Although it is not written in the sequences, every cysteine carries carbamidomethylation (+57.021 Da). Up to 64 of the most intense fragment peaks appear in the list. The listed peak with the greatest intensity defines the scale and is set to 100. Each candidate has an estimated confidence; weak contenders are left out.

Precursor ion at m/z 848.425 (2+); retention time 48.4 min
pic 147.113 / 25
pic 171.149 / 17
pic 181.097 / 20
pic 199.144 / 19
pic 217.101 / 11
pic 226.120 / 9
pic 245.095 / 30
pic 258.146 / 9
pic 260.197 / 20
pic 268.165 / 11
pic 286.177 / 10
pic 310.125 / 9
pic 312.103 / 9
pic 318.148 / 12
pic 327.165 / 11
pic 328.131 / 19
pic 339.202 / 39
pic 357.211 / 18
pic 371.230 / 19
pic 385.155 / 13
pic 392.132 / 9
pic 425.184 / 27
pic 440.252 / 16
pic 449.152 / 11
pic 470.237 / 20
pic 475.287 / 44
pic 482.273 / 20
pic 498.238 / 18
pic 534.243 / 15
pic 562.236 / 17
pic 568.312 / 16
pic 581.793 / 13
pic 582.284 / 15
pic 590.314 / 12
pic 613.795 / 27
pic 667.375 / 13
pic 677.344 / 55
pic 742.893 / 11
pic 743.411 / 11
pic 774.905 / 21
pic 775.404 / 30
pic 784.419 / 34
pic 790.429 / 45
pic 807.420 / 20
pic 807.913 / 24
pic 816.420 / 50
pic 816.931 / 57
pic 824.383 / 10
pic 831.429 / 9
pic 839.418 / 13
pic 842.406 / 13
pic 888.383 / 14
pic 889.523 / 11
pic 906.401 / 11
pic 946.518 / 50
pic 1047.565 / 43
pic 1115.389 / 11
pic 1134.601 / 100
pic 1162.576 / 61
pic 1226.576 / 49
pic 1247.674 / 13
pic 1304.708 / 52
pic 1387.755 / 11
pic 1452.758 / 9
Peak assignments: 147.11 (y1 +K) | 260.20 (y2 +I) | 475.29 (y4 +SQ) | 590.31 (y5 +D) | 677.34 (y6 +S) | 790.43 (y7 +I) | 946.52 (y9 +GV) | 1047.57 (y10 +T) | 1134.60 (y11 +S) | 1247.67 (y12 +L) | 1304.71 (y13 +G) | 774.91 (y15^2 +PM[+15.9949]) | 245.10 (b2 +M[+15.9949]P) | 392.13 (b3 +M[+15.9949]) | 449.15 (b4 +G) | 562.24 (b5 +L) | 906.40 (b9) | 371.23 (y3-17) | 181.10 (b2-64) | 328.13 (b3-64) | 385.16 (b4-64) | 498.24 (b5-64) | 842.41 (b9-64) | 217.10 (a2) | 534.24 (a5) | 816.42 (p-64^2) | 839.42 (p-18^2) | 258.15 (internal GLS) | 318.15 (internal M[+15.9949]GL) | 357.21 (internal GVIS) | 775.40 (y15^2 iso1)
Shortlist: {"M[+15.9949]PM[+15.9949]GLSTGVISDSQIK": "high"}
Mods: oxidation on M1 and oxidation on M3
Calculated monoisotopic mass: 1694.8219 Da
Bond coverage: 13 of 15
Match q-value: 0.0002
Organism: Mus musculus
Measured neutral mass: 1694.835 Da
Order not fixed by the main ion series: G8-V9, S13-Q14

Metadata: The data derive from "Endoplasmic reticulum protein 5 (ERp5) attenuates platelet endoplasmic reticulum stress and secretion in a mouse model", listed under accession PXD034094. Derived from Mus musculus. Washed mouse platelets stimulated with thrombin (0.5 U/ml, 5 min); releasate and pellet lysed in SDC, reduced, alkylated, trypsin-digested, StageTip cleanup; nanoLC C18 50 cm, 70 min gradient, Orbitrap DDA top-20 HCD. The sample: genotype: wild type; material: platelet releasate; treatment: thrombin 0.5 U/ml; time: 5 min; sex: male. Proteins were cut into peptides with trypsin. The peptide ions were fragmented by HCD; the mass spectrometer was Q Exactive HF.